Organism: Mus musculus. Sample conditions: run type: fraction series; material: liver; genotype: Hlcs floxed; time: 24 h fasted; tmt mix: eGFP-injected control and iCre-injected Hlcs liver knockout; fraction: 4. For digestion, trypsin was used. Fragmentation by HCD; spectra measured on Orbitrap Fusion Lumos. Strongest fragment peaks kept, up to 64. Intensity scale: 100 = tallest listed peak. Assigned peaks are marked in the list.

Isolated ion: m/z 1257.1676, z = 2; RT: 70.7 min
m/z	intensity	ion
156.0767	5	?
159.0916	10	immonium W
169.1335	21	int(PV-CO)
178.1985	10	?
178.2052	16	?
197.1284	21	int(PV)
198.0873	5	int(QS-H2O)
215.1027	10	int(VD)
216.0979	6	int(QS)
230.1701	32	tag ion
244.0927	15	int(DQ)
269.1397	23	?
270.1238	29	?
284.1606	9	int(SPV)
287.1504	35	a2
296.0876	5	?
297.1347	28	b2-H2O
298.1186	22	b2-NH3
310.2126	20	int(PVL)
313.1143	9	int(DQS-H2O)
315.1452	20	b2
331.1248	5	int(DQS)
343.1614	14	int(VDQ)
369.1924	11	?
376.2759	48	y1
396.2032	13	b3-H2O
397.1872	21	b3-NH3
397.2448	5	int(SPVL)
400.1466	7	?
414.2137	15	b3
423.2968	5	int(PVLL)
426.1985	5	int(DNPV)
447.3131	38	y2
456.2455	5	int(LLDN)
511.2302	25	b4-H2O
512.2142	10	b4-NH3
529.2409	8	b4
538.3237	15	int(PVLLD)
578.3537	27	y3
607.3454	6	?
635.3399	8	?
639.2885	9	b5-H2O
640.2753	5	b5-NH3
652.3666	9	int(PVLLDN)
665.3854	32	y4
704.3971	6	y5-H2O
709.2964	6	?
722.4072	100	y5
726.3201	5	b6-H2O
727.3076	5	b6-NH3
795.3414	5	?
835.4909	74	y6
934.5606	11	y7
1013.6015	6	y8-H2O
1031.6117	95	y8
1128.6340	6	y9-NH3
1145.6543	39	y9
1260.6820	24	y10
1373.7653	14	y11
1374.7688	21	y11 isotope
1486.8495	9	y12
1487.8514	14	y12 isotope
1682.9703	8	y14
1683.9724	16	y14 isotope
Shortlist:
- QWVDQSSPVLLDNPVLGSMAK(tmt) (99%)
PTMs: a TMT 6/10/11-plex tag on K21
Theoretical neutral mass: 2512.3199 Da
Precursor mass error: +0.3 ppm
Matched intensity: 89%
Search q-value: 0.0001
Protein: Estradiol 17 beta-dehydrogenase 5 (Akr1c6, P70694)
Location: 226-246
Taxon: Mus musculus
Precursor neutral mass: 2512.321 Da